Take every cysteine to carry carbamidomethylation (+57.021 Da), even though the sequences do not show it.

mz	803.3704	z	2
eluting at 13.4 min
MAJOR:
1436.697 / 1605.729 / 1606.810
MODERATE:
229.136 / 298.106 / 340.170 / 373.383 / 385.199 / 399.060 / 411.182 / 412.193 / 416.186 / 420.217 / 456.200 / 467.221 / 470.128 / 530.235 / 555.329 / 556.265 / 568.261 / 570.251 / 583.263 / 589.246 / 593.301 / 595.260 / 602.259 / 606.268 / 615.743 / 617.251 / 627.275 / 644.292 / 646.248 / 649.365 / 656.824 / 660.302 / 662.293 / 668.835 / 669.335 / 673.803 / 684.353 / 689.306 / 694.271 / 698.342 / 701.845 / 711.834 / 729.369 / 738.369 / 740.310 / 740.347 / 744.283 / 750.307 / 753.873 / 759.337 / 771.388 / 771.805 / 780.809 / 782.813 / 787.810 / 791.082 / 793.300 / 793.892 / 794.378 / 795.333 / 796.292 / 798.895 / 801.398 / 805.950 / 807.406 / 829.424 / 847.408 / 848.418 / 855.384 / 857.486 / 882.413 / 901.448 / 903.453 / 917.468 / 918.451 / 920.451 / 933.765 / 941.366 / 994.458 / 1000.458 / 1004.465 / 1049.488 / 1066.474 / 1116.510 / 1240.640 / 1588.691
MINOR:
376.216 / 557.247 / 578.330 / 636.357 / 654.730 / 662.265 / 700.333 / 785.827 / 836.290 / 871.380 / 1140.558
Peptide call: LNEAEMAQLN(deam)ADASK (confidence 0.25)
Annotation: b4-NH3 (411.182); y4 (420.217); b5 (557.247); y6-NH3 (589.246); y6 (606.268); b7 (759.337); precursor-H2O++ (794.378); y8 (847.408); y9 (918.451); b9 (1000.458); y10 (1049.488); precursor (1605.729)

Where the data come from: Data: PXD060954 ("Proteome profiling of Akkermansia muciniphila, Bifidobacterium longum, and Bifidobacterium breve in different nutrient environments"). The sample was prepared from Akkermansia muciniphila ATCC BAA-835. Experimental condition: strain: ATCC BAA-835; treatment: monoculture; medium: BHI base medium; material: cell pellet; time: 24 h. Digestion was done with trypsin. Which instrument? timsTOF Pro.